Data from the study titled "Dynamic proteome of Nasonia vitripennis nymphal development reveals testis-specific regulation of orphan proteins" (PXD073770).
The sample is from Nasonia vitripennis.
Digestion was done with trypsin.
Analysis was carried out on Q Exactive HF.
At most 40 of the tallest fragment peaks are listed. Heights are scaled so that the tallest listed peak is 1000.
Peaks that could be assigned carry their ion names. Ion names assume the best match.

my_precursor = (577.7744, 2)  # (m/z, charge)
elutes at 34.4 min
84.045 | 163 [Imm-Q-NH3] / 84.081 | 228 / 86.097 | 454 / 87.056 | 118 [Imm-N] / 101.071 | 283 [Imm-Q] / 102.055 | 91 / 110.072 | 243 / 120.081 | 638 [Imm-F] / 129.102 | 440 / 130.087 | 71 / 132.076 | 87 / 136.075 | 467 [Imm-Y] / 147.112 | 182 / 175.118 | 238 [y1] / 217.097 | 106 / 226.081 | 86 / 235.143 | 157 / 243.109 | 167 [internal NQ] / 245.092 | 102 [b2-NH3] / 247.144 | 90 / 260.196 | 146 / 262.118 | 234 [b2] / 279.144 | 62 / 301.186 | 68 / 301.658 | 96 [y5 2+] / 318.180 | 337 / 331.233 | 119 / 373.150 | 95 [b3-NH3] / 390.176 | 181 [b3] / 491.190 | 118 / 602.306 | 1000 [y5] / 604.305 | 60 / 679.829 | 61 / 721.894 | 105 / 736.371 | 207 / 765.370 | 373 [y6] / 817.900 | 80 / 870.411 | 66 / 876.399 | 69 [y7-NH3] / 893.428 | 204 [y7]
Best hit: FNQYPQAMR, probability 99%
Mods: none | Chemical formula: C51H75N15O14S | Error: +0.3 ppm | Explained intensity: 55% | Backbone bonds with an ion: 4 of 8 | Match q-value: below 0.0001 | Source protein: 26S proteasome non-ATPase regulatory subunit 2 (100121377, A0A7M7GEY0) | Protein's organism: Nasonia vitripennis | Residues the ladder does not order: F1-N2, P5-M8